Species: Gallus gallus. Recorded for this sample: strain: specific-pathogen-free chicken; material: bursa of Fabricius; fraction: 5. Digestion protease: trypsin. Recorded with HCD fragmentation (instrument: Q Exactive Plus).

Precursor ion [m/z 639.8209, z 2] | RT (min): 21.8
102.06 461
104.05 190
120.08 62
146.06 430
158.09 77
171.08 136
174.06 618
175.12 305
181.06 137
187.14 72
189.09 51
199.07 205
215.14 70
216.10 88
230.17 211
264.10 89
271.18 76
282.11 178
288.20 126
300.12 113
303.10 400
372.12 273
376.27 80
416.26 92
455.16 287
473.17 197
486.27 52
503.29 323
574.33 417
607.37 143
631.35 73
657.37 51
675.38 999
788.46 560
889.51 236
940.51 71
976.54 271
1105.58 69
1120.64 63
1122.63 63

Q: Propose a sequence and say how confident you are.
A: (+42.01)-MESTLTASQIR (high)

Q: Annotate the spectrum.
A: 102.06 imm. E, 104.05 imm. M, 146.06 a1, 158.09 y1-NH3, 171.08 ST-H2O internal, 174.06 b1, 175.12 y1, 187.14 TL-CO internal, 189.09 ST internal, 215.14 TL internal, 216.10 SQ internal, 271.18 y2-NH3, 288.20 y2, 303.10 b2, 372.12 b3-H2O, 416.26 y3, 473.17 b4-H2O, 486.27 y4-NH3, 503.29 y4, 574.33 y5, 657.37 y6-H2O, 675.38 y6, 788.46 y7, 889.51 y8, 976.54 y9, 1105.58 y10

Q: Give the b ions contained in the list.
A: b1 and b2.

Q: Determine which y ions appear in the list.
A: y1, y2, y3, y4, y5, y6, y7, y8, y9 and y10.

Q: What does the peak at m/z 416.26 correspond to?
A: The peak at m/z 416.26 comes from y3, that is, the last 3 residues (QIR), charge 1+.